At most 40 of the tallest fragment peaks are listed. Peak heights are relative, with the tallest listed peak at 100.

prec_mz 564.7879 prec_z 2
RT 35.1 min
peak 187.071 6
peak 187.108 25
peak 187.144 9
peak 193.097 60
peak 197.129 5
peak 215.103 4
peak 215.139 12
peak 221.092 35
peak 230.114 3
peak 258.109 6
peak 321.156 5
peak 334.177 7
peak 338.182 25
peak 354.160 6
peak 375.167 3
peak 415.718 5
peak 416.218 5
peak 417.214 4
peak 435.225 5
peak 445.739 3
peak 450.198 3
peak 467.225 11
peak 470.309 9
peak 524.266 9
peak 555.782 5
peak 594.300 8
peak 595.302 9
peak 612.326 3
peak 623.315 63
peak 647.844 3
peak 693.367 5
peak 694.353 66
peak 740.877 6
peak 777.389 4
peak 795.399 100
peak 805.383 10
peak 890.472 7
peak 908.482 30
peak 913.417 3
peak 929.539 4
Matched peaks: 795.399 y7+, 694.353 y6+, 623.315 y5+, 193.097 a2+, 221.092 b2+, 908.482 y8+, 338.182 y2+, 215.139 int LT, 467.225 y3+, 187.144 int LT-CO, 890.472 y8-H2O+, 334.177 b3+, 197.129 int LT-H2O, 555.782 precursor-H2O++, 321.156 y2-NH3+, 435.225 b4+, 777.389 y7-H2O+, 417.214 b4-H2O+, 450.198 y3-NH3+, 230.114 int TAG, 445.739 y8-H2O++
Proposed peptide: GYLTAGVEYR, probability 99%
Modified residues: none
Formula: C51H77N13O16
Theoretical neutral mass: 1127.5611 Da
Mass error: +0.1 ppm
Bond coverage: 6 of 9
Taxon: Chlorobaculum tepidum

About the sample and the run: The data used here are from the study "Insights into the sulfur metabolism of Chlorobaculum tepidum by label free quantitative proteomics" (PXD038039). This sample is of Chlorobaculum tepidum TLS origin. Sample details: material: extracellular sulfur globules; time: 40 hours post incubation. enzyme=trypsin. Method used for fragmentation: HCD.